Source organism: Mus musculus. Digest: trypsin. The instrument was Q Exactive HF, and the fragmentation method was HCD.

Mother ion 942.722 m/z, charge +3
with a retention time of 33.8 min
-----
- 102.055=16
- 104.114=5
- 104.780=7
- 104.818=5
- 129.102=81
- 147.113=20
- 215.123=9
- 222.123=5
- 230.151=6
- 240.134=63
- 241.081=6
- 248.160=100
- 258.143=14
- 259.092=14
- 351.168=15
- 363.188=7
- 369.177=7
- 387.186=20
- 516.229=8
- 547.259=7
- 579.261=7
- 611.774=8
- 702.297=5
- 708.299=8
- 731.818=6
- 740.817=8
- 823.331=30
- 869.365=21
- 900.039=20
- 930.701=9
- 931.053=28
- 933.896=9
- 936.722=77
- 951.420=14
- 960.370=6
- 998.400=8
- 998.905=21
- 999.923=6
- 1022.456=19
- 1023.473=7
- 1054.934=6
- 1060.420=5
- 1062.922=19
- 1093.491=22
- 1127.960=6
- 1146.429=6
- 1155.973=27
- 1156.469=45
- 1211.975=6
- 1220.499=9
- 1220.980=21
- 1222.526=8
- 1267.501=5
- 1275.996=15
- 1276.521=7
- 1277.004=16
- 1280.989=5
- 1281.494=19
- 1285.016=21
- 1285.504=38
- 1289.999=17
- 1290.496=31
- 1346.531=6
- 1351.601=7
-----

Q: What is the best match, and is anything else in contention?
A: EKEEGEEEEGAEEEEAAKDESEDTK
P(correct): 99%

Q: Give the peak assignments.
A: 248.160 is y_2; 129.102 is y_1-H2O; 936.722 is precursor-H2O+++; 240.134 is b_2-H2O; 1156.469 is y_21++ iso1; 1290.496 is b_23++ iso1; 823.331 is y_7; 1155.973 is y_21++; 1093.491 is y_10; 1285.016 is y_23++; 869.365 is y_16++; 147.113 is y_1; 387.186 is b_3; 1062.922 is y_19++; 1022.456 is y_9; 1281.494 is b_23-NH3++; 1289.999 is b_23++; 102.055 is a_1; 1275.996 is y_23-H2O++; 259.092 is int. EE; 951.420 is y_8; 258.143 is b_2; 1220.499 is y_22++; 933.896 is y_17++; 611.774 is y_11++; 708.299 is y_6; 516.229 is b_4; 1222.526 is y_11; 998.400 is y_18++; 740.817 is y_13++; 579.261 is y_5; 369.177 is b_3-H2O; 1351.601 is y_12; 363.188 is y_3; 547.259 is y_10++; 241.081 is int. EE-H2O; 960.370 is b_8; 1346.531 is b_12; 1146.429 is b_10; 1211.975 is y_22-NH3++; 230.151 is a_2; 731.818 is y_13-H2O++; 1280.989 is b_23-H2O++; 702.297 is b_6

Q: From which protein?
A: Neurofilament light polypeptide (Nefl, P08551), residues 483 to 507.

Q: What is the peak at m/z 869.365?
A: m/z: 869.365 | Ion: y_16++ | Description: the last 16 residues (GAEEEEAAKDESEDTK), charge 2+